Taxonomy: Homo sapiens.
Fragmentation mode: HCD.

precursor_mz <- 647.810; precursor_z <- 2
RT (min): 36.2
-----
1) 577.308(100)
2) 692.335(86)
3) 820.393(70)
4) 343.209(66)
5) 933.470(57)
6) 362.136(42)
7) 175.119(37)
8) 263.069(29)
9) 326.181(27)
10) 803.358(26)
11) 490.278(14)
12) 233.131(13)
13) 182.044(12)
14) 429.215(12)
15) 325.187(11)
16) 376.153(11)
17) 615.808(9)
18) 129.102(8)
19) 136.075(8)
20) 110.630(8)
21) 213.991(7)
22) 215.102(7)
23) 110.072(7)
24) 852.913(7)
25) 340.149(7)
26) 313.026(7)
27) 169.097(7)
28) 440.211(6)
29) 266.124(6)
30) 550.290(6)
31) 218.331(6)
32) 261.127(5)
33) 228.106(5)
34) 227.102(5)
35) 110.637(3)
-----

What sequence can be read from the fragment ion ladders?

The precursor is at m/z 647.810, its charge is 2+, and its neutral mass is 1293.605 Da.

Beginning at water plus a proton (19.018), read the y ions from the C-terminus:
y1 175.119: +156.101 = R
y3 343.209: +168.090 = a gap (could be A + P, in either order)
y4 490.278: +147.069 = F
y5 577.308: +87.030 = S
y6 692.335: +115.027 = D
y7 820.393: +128.058 = Q
y8 933.470: +113.077 = L/I
From the last y ion to the intact peptide (MH+): 361.14 = a stretch of undetermined residues

Here is the b series, read from the N-terminus and starting from a proton (1.007):
b2 215.102: +214.095 = a gap (could be D + V, in either order)
b3 362.136: +147.034 = M(+15.99)

Putting the steps together: {214.095}M[Oxidation]LQDSF{168.090}R. This is not a full sequence. L = Leu or Ile.

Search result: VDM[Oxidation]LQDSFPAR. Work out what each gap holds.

214.095 = VD (calculated 214.095)
168.090 = PA (calculated 168.090)
Total: 1293.602 Da calculated, 1293.605 Da from the precursor.

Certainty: almost certain, 99%
What each peak is:
175.119 → y(1)
343.209 → y(3)
490.278 → y(4)
577.308 → y(5)
692.335 → y(6)
820.393 → y(7)
933.470 → y(8)
215.102 → b(2)
362.136 → b(3)
326.181 → y(3)-NH3
615.808 → parent-CH4SO++
169.097 → internal PA
233.131 → internal M[Oxidation]L-CO
261.127 → internal M[Oxidation]L
263.069 → internal DM[Oxidation]
376.153 → internal DM[Oxidation]L